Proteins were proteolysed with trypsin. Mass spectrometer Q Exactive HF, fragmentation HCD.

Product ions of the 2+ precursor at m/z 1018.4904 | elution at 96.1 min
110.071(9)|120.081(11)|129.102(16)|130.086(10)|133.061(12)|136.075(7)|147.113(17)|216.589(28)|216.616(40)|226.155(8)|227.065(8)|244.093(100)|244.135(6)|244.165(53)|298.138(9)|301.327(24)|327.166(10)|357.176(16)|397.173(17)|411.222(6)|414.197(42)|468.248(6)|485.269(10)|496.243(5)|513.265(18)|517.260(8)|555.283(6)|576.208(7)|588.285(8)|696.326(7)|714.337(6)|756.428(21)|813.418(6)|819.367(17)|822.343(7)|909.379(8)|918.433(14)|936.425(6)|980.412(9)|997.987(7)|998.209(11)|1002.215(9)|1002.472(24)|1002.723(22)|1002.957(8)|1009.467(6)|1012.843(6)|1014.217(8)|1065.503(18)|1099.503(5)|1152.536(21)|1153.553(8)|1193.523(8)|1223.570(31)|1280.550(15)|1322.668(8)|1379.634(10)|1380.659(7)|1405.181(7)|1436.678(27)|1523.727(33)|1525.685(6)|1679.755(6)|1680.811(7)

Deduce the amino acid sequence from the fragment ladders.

The precursor is at m/z 1018.4904, its charge is 2+, and its neutral mass is 2034.966 Da.

y ions read from the C-terminal end; the starting point is water plus a proton (19.018):
y1 147.113: +128.095 = K
y2 244.165: +97.052 = P
y 517.260: +273.095 = tentatively S + W, order unknown
y 819.367: +302.107 = a gap, left open
y 918.433: +99.066 = V
y 1065.503: +147.070 = F
y 1152.536: +87.033 = S
y 1223.570: +71.034 = A
y 1436.678: +213.108 = tentatively G + R, or N + V, order unknown
y 1523.727: +87.049 = S
Gap between the last y ion and the whole peptide (MH+): 512.25 = a gap, left open

We read the b series from the N-terminus, starting from a proton (1.007):
b2 244.093: +243.086 = tentatively D + Q, or E + N, or G + W, order unknown
b3 357.176: +113.083 = L/I
b4 414.197: +57.021 = G
b5 513.265: +99.068 = V
b 714.337: +201.072 = tentatively N + S, order unknown

Across the two ladders, b 714.337 to the complement of y 1436.678: 114.03 = tentatively N, or G + G
Across the two ladders, b 714.337 to the complement of y 1223.570: 99.07 = V

Partial sequence: [243.086 Da]LGVS[114.03 Da]VASFV[302.107 Da][273.095 Da]PK. I and L are not distinguished.

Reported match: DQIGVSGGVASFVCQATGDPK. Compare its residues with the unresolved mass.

The gap of 243.086 is DQ, calculated 243.086.
The gap of 114.03 is GG, calculated 114.043.
The gap of 302.107 is CQA, calculated 302.105.
The gap of 273.095 is TGD, calculated 273.096.
The whole peptide comes to 2034.968 Da, against 2034.966 measured.

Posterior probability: 99%
Labelled peaks: b2 at 244.09, y2 at 244.17, b4 at 414.20, y16 at 1523.73, y12 at 1223.57, y15 at 1436.68, y11 at 1152.54, y10 at 1065.50, b5 at 513.27, y1 at 147.11, b4-NH3 at 397.17, y8 at 819.37, y1-H2O at 129.10, b3 at 357.18, y9 at 918.43, imm. F at 120.08, y1-NH3 at 130.09, a5 at 485.27, b2-NH3 at 227.07, y5 at 517.26, y2-H2O at 226.16, b8-H2O at 696.33, b8 at 714.34, b5-NH3 at 496.24